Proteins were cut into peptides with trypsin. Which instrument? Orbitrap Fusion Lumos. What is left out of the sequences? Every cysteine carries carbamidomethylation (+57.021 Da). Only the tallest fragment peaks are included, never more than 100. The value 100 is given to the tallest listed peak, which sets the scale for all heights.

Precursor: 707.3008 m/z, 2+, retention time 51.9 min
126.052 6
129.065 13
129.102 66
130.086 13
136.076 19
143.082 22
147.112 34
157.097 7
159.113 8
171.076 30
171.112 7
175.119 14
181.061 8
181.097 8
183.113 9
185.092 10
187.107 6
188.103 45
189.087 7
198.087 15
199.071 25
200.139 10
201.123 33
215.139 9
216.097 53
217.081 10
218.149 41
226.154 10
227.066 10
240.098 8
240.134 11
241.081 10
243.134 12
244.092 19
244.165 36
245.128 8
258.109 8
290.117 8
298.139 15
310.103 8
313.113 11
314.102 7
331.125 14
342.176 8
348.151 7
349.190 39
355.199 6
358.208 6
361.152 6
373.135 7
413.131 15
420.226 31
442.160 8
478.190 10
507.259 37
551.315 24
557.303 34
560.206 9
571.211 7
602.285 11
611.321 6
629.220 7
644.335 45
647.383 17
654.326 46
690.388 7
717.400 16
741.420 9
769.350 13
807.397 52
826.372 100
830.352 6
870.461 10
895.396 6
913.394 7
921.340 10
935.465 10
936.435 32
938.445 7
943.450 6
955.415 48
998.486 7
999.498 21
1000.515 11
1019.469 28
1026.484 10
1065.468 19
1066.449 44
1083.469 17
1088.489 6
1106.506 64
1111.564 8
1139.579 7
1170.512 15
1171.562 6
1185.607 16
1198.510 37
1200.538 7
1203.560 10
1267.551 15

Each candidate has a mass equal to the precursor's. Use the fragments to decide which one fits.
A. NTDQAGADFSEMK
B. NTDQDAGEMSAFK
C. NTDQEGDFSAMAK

C, NTDQEGDFSAMAK.

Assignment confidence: almost certain
Fragment assignments:
129.10 y1-H2O
130.09 y1-NH3
147.11 y1
188.10 a2
189.09 TD-CO internal
198.09 b2-H2O
199.07 b2-NH3
200.14 y2-H2O
201.12 y2-NH3
216.10 b2
217.08 TD internal
218.15 y2
240.10 QE-H2O internal
244.09 DQ internal
258.11 QE internal
290.12 SAM internal
313.11 b3-H2O
314.10 b3-NH3
331.13 b3
349.19 y3
361.15 SAMA internal
373.14 DQE internal
420.23 y4
442.16 b4-NH3
507.26 y5
654.33 y6
769.35 y7
826.37 y8
955.42 y9
1065.47 y10-H2O
1066.45 y10-NH3
1083.47 y10
1198.51 y11